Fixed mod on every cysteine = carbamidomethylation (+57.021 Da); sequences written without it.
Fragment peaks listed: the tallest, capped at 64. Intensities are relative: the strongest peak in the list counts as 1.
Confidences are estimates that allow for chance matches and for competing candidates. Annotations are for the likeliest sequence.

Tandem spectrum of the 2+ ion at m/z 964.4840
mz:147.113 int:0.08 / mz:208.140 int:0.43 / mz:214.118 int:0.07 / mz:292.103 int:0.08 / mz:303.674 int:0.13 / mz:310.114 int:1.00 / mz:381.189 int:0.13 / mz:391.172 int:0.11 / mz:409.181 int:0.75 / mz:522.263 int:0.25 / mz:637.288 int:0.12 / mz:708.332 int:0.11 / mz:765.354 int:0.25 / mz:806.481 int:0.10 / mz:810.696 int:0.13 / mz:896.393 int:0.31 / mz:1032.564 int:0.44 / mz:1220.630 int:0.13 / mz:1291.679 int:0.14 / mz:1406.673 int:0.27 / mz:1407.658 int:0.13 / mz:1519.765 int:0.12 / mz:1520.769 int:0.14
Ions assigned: 147.113 (y1), 806.481 (y7), 1032.564 (y9), 1220.630 (y11), 1291.679 (y12), 1406.673 (y13), 1519.765 (y14), 310.114 (b3), 409.181 (b4), 522.263 (b5), 637.288 (b6), 708.332 (b7), 765.354 (b8), 896.393 (b9), 292.103 (b3-H2O), 391.172 (b4-H2O), 381.189 (a4), 214.118 (NV internal), 1520.769 (y14 13C)
Assignment: GDHVIDAGMPESFNVLVK, firm
Mods: none
Molecular formula: C85H134N22O27S
Theoretical neutral mass: 1926.9509 Da
Precursor mass error: +1.3 ppm
Intensity explained: 85%
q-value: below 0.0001
Residues whose order the peaks leave open: G1-H3, P10-E11, S12-V17

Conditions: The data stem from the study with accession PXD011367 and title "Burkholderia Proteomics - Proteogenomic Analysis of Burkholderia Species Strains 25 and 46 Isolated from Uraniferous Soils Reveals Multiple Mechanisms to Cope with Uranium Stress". Species sampled: Burkholderia sp. H5.7(2011). The sample: strain: SRS-46; genome: SAMN08567954; material: cells; treatment: untreated (no uranium); dose: 0 µM uranium; time: 1 day; medium: 4 M medium with 0.04% yeast extract. Proteolysis: trypsin. Measured on Q Exactive.